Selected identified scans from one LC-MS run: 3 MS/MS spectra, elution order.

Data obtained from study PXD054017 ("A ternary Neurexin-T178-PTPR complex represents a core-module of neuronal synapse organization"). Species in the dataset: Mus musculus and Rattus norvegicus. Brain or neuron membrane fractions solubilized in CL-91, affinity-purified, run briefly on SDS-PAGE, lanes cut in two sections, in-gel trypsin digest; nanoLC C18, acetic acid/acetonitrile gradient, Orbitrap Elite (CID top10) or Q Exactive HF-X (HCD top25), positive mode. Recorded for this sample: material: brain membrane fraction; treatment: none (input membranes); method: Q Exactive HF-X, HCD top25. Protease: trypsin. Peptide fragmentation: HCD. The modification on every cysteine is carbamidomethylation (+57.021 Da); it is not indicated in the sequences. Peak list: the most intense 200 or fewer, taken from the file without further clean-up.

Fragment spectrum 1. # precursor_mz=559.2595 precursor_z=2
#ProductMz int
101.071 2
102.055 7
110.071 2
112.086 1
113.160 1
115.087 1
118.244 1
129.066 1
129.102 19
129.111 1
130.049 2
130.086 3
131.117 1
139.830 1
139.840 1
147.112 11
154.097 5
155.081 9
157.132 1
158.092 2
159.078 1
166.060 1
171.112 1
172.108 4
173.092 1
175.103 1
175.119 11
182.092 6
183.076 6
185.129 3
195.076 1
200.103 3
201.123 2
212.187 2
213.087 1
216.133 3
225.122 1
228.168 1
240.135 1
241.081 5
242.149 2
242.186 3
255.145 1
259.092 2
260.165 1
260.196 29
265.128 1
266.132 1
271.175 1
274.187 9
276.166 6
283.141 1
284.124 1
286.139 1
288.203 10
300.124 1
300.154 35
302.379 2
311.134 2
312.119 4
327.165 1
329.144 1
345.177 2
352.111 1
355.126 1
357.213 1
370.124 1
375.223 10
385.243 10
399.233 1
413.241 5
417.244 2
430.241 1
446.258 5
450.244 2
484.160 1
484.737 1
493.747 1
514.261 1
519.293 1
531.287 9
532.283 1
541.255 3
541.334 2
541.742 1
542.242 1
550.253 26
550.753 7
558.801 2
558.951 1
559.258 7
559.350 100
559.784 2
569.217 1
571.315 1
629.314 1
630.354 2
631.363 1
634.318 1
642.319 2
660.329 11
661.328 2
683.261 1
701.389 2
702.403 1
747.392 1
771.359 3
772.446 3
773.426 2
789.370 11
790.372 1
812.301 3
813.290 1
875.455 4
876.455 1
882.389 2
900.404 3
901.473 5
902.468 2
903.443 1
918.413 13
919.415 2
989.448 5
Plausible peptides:
  QAEEENELR (confidence 99%)
Mass error: -0.3 ppm
Bonds covered: 8 of 8
Order not fixed by the main ion series: none
Labelled peaks:
101.071 → a1
102.055 → E immonium
112.086 → R-NH3 immonium
129.111 → R immonium
158.092 → y1-NH3
172.108 → a2
175.119 → y1
182.092 → b2-H2O
183.076 → b2-NH3
200.103 → b2
271.175 → y2-NH3
288.203 → y2
311.134 → b3-H2O
312.119 → b3-NH3
329.144 → b3
399.233 → y3-H2O
417.244 → y3
514.261 → y4-NH3
531.287 → y4
532.283 → y4 iso1
550.253 → parent-H2O++
550.753 → parent-H2O++ iso1
559.258 → parent++
569.217 → b5-H2O
642.319 → y5-H2O
660.329 → y5
661.328 → y5 iso1
683.261 → b6-H2O
771.359 → y6-H2O
789.370 → y6
790.372 → y6 iso1
812.301 → b7-H2O
813.290 → b7-NH3
900.404 → y7-H2O
918.413 → y7
919.415 → y7 iso1
989.448 → y8

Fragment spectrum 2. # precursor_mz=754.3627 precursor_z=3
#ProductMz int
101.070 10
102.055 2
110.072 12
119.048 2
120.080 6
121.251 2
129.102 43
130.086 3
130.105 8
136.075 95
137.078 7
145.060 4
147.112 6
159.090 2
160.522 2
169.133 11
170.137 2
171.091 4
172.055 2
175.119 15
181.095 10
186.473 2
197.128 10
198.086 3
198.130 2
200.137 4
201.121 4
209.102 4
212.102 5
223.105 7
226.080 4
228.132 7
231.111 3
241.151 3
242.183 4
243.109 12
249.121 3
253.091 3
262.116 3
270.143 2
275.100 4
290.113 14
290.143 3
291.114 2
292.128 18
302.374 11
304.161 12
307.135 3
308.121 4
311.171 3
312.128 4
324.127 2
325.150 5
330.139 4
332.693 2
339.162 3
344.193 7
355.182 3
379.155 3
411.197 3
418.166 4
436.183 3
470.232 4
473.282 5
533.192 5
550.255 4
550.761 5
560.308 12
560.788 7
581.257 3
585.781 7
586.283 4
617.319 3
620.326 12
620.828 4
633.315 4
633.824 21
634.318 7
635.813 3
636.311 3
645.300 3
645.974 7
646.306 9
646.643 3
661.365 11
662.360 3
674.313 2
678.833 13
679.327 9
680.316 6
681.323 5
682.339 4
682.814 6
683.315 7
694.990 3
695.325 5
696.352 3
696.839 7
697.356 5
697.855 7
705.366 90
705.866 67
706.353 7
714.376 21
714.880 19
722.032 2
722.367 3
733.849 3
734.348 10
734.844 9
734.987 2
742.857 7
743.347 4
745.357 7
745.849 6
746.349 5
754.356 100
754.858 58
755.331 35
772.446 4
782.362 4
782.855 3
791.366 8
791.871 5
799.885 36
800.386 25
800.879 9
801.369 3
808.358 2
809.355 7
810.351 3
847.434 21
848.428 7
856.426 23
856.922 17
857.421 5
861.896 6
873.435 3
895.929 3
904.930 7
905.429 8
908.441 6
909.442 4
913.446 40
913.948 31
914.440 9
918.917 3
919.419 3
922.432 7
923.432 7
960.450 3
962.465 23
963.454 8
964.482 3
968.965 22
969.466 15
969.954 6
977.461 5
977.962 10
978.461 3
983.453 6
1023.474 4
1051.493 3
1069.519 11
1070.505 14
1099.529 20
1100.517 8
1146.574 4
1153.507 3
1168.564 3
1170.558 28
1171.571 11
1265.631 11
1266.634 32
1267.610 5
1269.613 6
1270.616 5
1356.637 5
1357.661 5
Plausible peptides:
  GSYQNLNQSVAHDWTSGLQR (confidence 99%)
Mass error: +1.8 ppm
Bonds covered: 16 of 19
Protein: Rho guanine nucleotide exchange factor 10 (Arhgef10, Q8C033)
Position in protein: 751-770
Organism: Mus musculus
Order not fixed by the main ion series: G1-S2, G17-Q19
Labelled peaks:
101.070 → Q immonium
110.072 → H immonium
136.075 → Y immonium
137.078 → Y immonium iso1
145.060 → b2
159.090 → W immonium
175.119 → y1
200.137 → internal NL-CO
209.102 → internal AH
228.132 → internal NL
243.109 → internal QN
253.091 → internal HD
290.113 → b3-H2O
291.114 → b3-H2O iso1
292.128 → internal YQ
308.121 → b3
312.128 → internal NQS-H2O
324.127 → internal AHD
330.139 → internal NQS
379.155 → internal SYQ
418.166 → b4-H2O
436.183 → b4
470.232 → internal QNLN
473.282 → y4
533.192 → b5-NH3
550.255 → y9++
560.308 → y5
585.781 → y10++
586.283 → y10++ iso1
645.300 → b6-H2O
661.365 → y6
662.360 → y6 iso1
678.833 → y12++
679.327 → y12++ iso1
733.849 → y13-H2O++
734.348 → y13-NH3++
734.844 → y13-NH3++ iso1
742.857 → y13++
743.347 → y13++ iso1
754.356 → parent+++
791.366 → y14-NH3++
791.871 → y14-NH3++ iso1
799.885 → y14++
800.386 → y14++ iso1
800.879 → y14++ iso2
801.369 → y14++ iso3
847.434 → y7
848.428 → y7 iso1
856.426 → y15++
856.922 → y15++ iso1
857.421 → y15++ iso2
904.930 → y16-NH3++
905.429 → y16-NH3++ iso1
913.446 → y16++
913.948 → y16++ iso1
914.440 → y16++ iso2
962.465 → y8
963.454 → y8 iso1
968.965 → y17-NH3++
969.466 → y17-NH3++ iso1
969.954 → y17-NH3++ iso2
977.461 → y17++
977.962 → y17++ iso1
978.461 → y17++ iso2
1099.529 → y9
1100.517 → y9 iso1
1153.507 → y10-NH3
1170.558 → y10
1171.571 → y10 iso1
1269.613 → y11
1270.616 → y11 iso1
1356.637 → y12
1357.661 → y12 iso1

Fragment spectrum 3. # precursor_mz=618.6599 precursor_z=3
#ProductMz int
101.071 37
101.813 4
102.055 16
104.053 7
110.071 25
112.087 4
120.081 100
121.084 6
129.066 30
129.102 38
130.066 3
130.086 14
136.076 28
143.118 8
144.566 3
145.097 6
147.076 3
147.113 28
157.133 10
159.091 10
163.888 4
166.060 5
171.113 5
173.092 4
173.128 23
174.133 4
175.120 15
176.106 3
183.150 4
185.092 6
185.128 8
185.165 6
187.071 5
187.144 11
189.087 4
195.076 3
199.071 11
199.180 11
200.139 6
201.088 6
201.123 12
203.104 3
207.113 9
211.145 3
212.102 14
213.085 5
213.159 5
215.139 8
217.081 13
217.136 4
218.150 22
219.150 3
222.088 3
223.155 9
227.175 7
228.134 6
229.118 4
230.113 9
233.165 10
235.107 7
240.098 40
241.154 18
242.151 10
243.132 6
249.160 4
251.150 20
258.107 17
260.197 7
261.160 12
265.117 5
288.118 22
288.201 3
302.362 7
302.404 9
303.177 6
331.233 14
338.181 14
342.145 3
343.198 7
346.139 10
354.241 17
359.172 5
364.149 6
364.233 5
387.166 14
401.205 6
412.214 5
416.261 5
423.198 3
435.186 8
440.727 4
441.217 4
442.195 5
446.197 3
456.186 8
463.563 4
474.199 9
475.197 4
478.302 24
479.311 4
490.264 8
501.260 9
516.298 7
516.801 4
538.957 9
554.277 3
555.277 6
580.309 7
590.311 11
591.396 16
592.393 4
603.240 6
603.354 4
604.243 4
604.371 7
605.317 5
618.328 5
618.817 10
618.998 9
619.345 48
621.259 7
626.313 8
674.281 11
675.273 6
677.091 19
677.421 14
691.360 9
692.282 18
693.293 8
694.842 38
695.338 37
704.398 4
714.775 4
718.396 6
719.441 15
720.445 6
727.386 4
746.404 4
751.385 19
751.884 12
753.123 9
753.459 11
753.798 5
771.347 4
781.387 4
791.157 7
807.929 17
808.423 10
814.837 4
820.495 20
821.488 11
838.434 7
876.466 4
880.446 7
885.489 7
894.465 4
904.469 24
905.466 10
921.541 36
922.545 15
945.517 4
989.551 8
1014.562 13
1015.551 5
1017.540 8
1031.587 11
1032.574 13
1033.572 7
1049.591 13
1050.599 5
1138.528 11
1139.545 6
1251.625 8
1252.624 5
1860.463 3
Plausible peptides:
  EQFSEALQTTQIFLAK (confidence 99%)
Mass error: +0.4 ppm
Bonds covered: 12 of 15
Protein: Dystonin (Dst, Q91ZU6)
Position in protein: 1485-1500
Organism: Mus musculus
Order not fixed by the main ion series: E1-Q2, F3-E5
Labelled peaks:
101.071 → Q immonium
102.055 → a1
120.081 → F immonium
121.084 → F immonium iso1
129.102 → y1-H2O
130.086 → y1-NH3
147.113 → y1
200.139 → y2-H2O
201.123 → y2-NH3
218.150 → y2
219.150 → y2 iso1
230.113 → a2
240.098 → b2-H2O
258.107 → b2
288.118 → internal SEA
331.233 → y3
343.198 → internal LQT
346.139 → internal FSE-H2O
364.149 → internal FSE
387.166 → b3-H2O
401.205 → internal SEAL
435.186 → internal FSEA
474.199 → b4-H2O
475.197 → b4-H2O iso1
478.302 → y4
479.311 → y4 iso1
490.264 → internal TQIF
516.298 → y9-H2O++
516.801 → y9-H2O++ iso1
591.396 → y5
592.393 → y5 iso1
603.240 → b5-H2O
604.243 → b5-H2O iso1
621.259 → b5
674.281 → b6-H2O
675.273 → b6-NH3
692.282 → b6
693.293 → b6 iso1
719.441 → y6
720.445 → y6 iso1
820.495 → y7
821.488 → y7 iso1
921.541 → y8
922.545 → y8 iso1
1031.587 → y9-H2O
1032.574 → y9-NH3
1033.572 → y9-NH3 iso1
1049.591 → y9
1050.599 → y9 iso1